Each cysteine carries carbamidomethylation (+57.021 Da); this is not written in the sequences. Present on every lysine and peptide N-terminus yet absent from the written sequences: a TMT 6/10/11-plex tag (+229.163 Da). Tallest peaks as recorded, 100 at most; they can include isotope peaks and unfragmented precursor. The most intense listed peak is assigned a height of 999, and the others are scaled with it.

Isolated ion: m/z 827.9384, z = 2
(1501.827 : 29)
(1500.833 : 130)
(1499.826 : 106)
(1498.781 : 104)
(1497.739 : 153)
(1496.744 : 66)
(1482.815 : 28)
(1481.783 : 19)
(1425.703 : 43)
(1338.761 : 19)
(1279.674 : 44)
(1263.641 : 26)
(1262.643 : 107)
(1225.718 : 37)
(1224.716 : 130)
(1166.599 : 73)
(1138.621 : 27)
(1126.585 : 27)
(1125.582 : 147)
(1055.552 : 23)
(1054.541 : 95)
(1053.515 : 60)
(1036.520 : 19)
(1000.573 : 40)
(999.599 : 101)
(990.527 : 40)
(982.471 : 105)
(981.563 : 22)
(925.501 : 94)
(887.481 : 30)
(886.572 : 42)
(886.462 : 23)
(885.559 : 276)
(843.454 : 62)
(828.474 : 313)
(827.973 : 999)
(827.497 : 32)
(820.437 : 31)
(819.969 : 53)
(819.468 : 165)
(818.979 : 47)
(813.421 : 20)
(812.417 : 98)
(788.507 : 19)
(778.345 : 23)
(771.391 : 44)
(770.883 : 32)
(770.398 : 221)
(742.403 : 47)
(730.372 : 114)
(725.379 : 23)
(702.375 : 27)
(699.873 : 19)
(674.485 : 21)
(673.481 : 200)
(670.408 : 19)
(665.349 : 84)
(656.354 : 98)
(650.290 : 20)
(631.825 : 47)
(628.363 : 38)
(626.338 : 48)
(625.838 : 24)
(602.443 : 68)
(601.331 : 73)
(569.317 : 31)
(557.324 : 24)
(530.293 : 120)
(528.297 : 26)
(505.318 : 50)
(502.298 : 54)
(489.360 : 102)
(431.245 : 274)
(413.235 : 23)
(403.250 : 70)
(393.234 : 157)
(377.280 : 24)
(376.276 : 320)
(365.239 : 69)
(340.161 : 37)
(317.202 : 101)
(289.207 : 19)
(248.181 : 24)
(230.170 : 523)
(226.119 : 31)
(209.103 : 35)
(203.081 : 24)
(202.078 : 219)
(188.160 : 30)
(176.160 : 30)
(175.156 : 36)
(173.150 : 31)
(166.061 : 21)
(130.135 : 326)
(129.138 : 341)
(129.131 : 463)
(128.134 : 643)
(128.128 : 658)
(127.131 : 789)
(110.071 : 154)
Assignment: YHAELFCEK (99%)
Theoretical neutral mass: 1653.8591 Da; Precursor error: +1.9 ppm; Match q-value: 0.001; Order not fixed by the main ion series: none
Assigned peaks: 376.276 [y1]; 505.318 [y2]; 665.349 [y3]; 812.417 [y4]; 925.501 [y5]; 1054.541 [y6]; 1125.582 [y7]; 1262.643 [y8]; 631.825 [y8(2+)]; 393.234 [b1]; 530.293 [b2]; 601.331 [b3]; 730.372 [b4]; 843.454 [b5]; 990.527 [b6]; 365.239 [a1]; 502.298 [a2]; 702.375 [a4]; 110.071 [H immonium]; 230.170 [intact tag]; 127.131 [reporter]; 128.128 [reporter]; 128.134 [reporter]; 129.131 [reporter]; 129.138 [reporter]; 130.135 [reporter]; 377.280 [y1+i]; 813.421 [y4+i]; 1055.552 [y6+i]; 1126.585 [y7+i]; 1263.641 [y8+i]

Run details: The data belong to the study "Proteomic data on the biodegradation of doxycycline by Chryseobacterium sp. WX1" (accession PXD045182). Organism: Chryseobacterium sp. P567. Recorded for this sample: strain: WX1; material: cells; time: 24 h; medium: doxycycline degradation medium. Digestion of the proteins employed trypsin. Run on Orbitrap Exploris 480, fragmented with HCD.